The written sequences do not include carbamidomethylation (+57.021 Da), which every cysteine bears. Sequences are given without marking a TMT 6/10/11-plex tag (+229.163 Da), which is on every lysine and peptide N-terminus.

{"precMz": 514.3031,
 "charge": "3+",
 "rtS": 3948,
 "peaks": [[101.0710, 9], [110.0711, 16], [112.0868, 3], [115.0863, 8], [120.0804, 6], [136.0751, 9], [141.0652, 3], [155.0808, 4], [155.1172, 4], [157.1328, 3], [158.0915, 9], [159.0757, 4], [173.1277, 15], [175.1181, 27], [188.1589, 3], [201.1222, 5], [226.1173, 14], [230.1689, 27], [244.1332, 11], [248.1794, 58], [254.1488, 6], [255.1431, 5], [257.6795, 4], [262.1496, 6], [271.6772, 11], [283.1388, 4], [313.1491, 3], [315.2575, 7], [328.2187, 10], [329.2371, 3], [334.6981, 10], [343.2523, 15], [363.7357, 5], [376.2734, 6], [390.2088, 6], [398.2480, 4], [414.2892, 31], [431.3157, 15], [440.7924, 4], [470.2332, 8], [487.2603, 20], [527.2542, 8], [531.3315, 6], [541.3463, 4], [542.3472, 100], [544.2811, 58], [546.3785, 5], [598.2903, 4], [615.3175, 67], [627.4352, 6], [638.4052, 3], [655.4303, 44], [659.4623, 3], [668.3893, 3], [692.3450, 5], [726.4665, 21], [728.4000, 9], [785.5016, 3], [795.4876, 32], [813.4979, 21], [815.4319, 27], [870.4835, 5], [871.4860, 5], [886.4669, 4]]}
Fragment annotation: 175.1181 is y1 +R | 262.1496 is y2 +S | 390.2088 is y3 +Q | 487.2603 is y4 +P | 244.1332 is y4^2+ | 544.2811 is y5 +G | 615.3175 is y6 +A | 728.4000 is y7 +I | 815.4319 is y8 +S | 886.4669 is y9 +A | 343.2523 is b1 +I | 414.2892 is b2 +A | 542.3472 is b3 +Q | 655.4303 is b4 +L | 726.4665 is b5 +A | 813.4979 is b6 +S | 158.0915 is y1-NH3 | 470.2332 is y4-NH3 | 527.2542 is y5-NH3 | 598.2903 is y6-NH3 | 638.4052 is b4-NH3 | 795.4876 is b6-H2O | 315.2575 is a1 | 627.4352 is a4 | 785.5016 is a6 | 141.0652 is internal-AS-H2O | 155.0808 is internal-GP | 159.0757 is internal-AS | 173.1277 is internal-SI-CO | 201.1222 is internal-SI | 226.1173 is internal-PQ | 283.1388 is internal-GPQ | 313.1491 is internal-PQS | 101.0710 is imm Q | 112.0868 is imm R-NH3 | 230.1689 is cleaved tag
Peptide matches: {"IAQLASIAGPQSR": "99%"}
Mods: only the fixed ones
Molecular formula: C64[13C]4H118N19[15N]O20
Monoisotopic mass: 1539.8936 Da
Matched intensity: 74%
From protein: E1A-binding protein p400 (Ep400, Q8CHI8)
Location: 1524-1536
Taxon: Mus musculus
Observed mass: 1539.887 Da
Order not fixed by the main ion series: none

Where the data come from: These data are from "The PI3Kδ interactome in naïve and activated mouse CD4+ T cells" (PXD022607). Sample organism: Mus musculus. Experimental condition: material: CD4+ T cell blasts; extract: streptavidin affinity purification; mixed: p110δ-AviTag vs control pull-down, unstimulated vs TCR-stimulated. Protein digestion was performed with trypsin. Mass spectrometer: Q Exactive Plus. Fragmentation method: HCD.